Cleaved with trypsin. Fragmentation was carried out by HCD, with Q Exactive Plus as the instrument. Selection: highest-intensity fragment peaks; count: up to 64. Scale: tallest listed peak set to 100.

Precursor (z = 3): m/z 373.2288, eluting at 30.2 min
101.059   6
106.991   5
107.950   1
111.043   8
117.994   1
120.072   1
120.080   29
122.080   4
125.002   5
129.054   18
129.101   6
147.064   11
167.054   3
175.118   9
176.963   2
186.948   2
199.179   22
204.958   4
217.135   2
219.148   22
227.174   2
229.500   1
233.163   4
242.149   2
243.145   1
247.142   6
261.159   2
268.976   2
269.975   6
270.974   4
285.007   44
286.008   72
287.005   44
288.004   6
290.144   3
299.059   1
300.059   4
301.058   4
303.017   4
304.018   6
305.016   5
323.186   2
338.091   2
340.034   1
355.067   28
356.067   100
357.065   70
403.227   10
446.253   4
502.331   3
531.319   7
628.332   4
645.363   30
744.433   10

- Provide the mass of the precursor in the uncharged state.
  1116.665 Da; that is (m/z − 1.00728) times 3.

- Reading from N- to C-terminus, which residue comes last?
  R, that is, arginine.

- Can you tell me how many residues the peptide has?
  It has 9 residues.

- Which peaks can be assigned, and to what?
  175.118 y1 | 290.144 y2 | 403.227 y3 | 531.319 y4 | 645.363 y5 | 323.186 y5(2+) | 744.433 y6 | 446.253 y7(2+) | 227.174 b2 | 628.332 y5-NH3 | 199.179 a2 | 120.080 Imm-F

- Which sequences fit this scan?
  LIFVNKLDR
Confidence: 0.99

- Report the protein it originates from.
  Elongation factor G 2 (fusA2, Q9KPM5), residues 128 to 136.

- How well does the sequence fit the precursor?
  Calculated m/z: 373.2291; error: -0.9 ppm.